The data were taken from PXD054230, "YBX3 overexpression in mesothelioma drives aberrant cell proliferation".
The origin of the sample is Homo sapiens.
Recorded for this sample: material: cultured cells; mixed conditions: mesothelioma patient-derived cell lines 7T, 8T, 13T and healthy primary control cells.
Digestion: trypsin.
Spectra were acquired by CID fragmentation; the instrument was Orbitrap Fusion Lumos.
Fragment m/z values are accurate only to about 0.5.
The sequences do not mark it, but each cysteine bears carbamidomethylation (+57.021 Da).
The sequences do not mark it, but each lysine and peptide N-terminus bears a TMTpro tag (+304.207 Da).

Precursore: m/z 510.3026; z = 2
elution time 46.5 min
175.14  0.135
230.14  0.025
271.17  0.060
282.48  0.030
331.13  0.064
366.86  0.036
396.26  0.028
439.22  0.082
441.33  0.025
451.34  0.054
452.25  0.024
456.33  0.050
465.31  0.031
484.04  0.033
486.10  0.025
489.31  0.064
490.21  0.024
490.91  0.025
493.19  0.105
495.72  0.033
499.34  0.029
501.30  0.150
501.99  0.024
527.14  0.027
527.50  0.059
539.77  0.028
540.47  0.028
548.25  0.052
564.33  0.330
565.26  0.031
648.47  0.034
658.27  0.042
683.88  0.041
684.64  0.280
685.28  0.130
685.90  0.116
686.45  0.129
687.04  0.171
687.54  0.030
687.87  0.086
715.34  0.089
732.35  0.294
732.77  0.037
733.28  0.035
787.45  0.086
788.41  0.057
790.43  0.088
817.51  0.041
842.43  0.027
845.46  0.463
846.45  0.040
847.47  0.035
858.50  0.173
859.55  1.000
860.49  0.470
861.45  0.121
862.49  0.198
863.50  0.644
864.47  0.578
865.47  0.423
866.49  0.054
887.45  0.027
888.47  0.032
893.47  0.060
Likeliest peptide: GMAPALR (prob. 0.95)
PTMs: only the fixed ones; Calculated mass: 1018.5918 Da; Precursor error: -1.2 ppm; Intensity explained: 24%; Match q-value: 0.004; Species: Homo sapiens
Peaks accounted for: 175.14 y1; 271.17 y2-NH3; 439.22 y4-NH3; 456.33 y4; 465.31 a2; 493.19 b2; 501.30 precursor-H2O++; 564.33 b3; 565.26 b3 M+1; 658.27 y6; 732.35 b5; 817.51 a6; 845.46 b6; 846.45 b6 M+1